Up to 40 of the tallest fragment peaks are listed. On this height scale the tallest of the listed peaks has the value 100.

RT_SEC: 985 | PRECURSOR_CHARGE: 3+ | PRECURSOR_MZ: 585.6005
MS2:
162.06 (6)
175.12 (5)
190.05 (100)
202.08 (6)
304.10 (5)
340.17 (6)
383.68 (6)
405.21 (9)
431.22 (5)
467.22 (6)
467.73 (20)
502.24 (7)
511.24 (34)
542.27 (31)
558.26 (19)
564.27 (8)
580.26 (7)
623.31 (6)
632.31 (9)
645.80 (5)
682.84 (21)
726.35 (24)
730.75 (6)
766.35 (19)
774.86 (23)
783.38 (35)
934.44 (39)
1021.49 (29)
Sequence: [+42.0106]-M[+15.9949]NSTK[+114.0429]SPASHHTER
Match confidence: 0.99
Elemental formula: C69H111N25O27S
Mass error: -0.3 ppm
Intensity explained: 91%
Cleavages seen: 11 of 13
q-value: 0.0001
Organism: Mus musculus
Observed mass: 1753.780 Da
Residues whose order the peaks leave open: P7-A8, T12-E13
Labelled peaks: y1 (175.12) | y3 (405.21) | y4 (542.27) | y5^2 (340.17) | y6 (766.35) | y6^2 (383.68) | y8 (934.44) | y8^2 (467.73) | y9 (1021.49) | y9^2 (511.24) | y10^2 (632.31) | y11^2 (682.84) | y12^2 (726.35) | y13^2 (783.38) | b1 (190.05) | b2 (304.10) | y9-H2O^2 (502.24) | y10-H2O^2 (623.31) | y13-NH3^2 (774.86) | a1 (162.06) | precursor-CH4SO^3 (564.27) | internal NS (202.08) | internal STK[+114.0429] (431.22)

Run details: Sample from Mus musculus. Experimental condition: material: macrophages; treatment: lipopolysaccharide; extract: K-ε-GG ubiquitin remnant peptide enrichment. The protease here was trypsin. Instrument: Q Exactive, HCD.